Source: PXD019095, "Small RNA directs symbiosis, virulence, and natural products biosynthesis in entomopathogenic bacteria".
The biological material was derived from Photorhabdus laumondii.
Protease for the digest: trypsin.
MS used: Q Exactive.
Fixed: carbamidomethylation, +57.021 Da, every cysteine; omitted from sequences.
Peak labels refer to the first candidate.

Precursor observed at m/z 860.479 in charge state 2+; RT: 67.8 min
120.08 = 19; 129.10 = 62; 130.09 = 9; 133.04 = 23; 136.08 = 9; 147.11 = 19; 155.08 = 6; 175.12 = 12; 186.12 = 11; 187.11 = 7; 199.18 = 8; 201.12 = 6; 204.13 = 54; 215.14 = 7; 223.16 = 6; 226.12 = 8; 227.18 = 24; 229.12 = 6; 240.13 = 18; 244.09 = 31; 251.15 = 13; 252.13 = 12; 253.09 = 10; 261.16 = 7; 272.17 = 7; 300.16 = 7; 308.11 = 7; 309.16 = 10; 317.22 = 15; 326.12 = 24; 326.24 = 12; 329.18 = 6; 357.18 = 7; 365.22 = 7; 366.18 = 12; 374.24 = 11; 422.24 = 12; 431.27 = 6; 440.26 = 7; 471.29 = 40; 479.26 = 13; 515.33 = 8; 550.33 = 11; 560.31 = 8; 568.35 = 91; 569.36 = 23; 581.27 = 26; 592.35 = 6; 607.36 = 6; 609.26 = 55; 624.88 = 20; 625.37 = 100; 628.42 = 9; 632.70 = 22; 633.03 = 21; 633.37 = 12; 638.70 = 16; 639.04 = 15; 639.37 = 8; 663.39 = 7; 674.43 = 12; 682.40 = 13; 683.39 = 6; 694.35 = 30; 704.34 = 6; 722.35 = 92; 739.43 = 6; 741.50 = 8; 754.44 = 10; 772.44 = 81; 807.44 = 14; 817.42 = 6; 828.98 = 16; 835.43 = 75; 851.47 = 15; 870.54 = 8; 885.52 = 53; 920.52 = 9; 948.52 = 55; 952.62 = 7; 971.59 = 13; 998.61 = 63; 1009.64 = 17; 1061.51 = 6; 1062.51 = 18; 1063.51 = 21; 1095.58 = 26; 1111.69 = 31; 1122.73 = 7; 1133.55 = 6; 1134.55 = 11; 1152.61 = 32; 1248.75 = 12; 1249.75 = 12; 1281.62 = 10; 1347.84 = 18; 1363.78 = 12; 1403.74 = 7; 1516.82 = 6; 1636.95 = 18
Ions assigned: y1 +K 147.11, y2 +G 204.13, y3 +L 317.22, y4 +G 374.24, y5 +P 471.29, y6 +P 568.35, y7 +G 625.37, y8 +F 772.44, y9 +I 885.52, y10 +L 998.61, y11 +L 1111.69, y12 +H 1248.75, y12(2+) 624.88, y13 +D 1363.78, y13(2+) 682.40, b3 +GDA 244.09, b4 +L 357.18, b6 +DH 609.26, b7 +L 722.35, b8 +L 835.43, b9 +I 948.52, b10 +F 1095.58, b11 +G 1152.61, b14 +PPG 1403.74, b15 +L 1516.82, y1-18 129.10, y1-17 130.09, y2-18 186.12, y2-17 187.11, b7-18 704.34, b8-18 817.42, a4 329.18, a6 581.27, a7 694.35, a8 807.44, a9 920.52, precursor-18(2+) 851.47, int GP 155.08, int LL-28 199.18, int LD-28 201.12, int HL-28 223.16, int LL 227.18, int LD 229.12, int HL 251.15, int GPP 252.13, int DH 253.09, int IF 261.16, int DAL 300.16, int GPPG 309.16, int PPGL 365.22, int LDH 366.18, int PPGLG 422.24, int LIFG 431.27, int LDHL 479.26, immonium F 120.08, y6 M+1 569.36, y12 M+1 1249.75
Candidates, best first:
1) GDALDHLLIFGPPGLGK (0.99)
Mods: none | Molecular formula: C80H126N20O22 | Intensity explained: 74% | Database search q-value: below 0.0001 | Source protein: Holliday junction branch migration complex subunit RuvB (ruvB, Q7N547) | Location: 52-68 | Taxon: Photorhabdus laumondii | Precursor neutral mass: 1718.943 Da | Residues whose order the peaks leave open: G1-A3